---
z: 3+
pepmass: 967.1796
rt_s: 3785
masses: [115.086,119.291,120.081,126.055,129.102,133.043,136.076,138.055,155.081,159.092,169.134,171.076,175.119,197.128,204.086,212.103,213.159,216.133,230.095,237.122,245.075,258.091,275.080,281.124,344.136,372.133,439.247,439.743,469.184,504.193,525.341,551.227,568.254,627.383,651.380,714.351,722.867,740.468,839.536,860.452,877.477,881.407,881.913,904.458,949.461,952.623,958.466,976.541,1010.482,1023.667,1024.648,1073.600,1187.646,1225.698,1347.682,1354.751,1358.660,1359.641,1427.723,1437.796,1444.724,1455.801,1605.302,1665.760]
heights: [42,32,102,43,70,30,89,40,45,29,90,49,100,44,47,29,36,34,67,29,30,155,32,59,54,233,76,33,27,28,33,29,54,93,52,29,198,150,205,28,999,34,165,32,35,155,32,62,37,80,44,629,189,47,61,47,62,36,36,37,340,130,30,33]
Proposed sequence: SKVAQLIVIASDETPC(+57.02)NPVPESYLIR (99%)
Theoretical neutral mass: 2898.5161 Da; Precursor mass error: +0.3 ppm; Matched intensity: 78%; Protein: Cartilage intermediate layer protein 1 (CILP, O75339); Stretches of unproven order: S1-K2, V3-L6, S11-D12, P20-E21, S22-I25
Peak annotations:
133.043: Imm-C(cam)
136.076: Imm-Y
169.134: internal-PV-28
175.119: y(1)
197.128: internal-PV
212.103: internal-NP
213.159: internal-IV
216.133: b(2)
230.095: internal-PC(+57.02)-28
245.075: internal-DE
258.091: internal-PC(+57.02)
275.080: internal-C(+57.02)N
372.133: internal-PC(+57.02)N
439.247: y(7)^2+
469.184: internal-PC(+57.02)NP
568.254: internal-PC(+57.02)NPV
627.383: b(6)
651.380: y(5)
714.351: y(12)-17^2+
722.867: y(12)^2+
740.468: b(7)
839.536: b(8)
860.452: y(7)-17
877.477: y(7)
952.623: b(9)
976.541: y(8)
1023.667: b(10)
1073.600: y(9)
1187.646: y(10)
1225.698: b(12)
1347.682: y(11)
1354.751: b(13)
1427.723: y(12)-17
1437.796: b(14)-18
1444.724: y(12)
1455.801: b(14)

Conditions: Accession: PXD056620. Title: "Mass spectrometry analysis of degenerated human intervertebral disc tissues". Sample source (organism): Homo sapiens. Experimental condition: material: intervertebral disc; clinical group: degenerative disc disease. Cleaved with trypsin. Note that the data were acquired on Q Exactive HF with HCD fragmentation.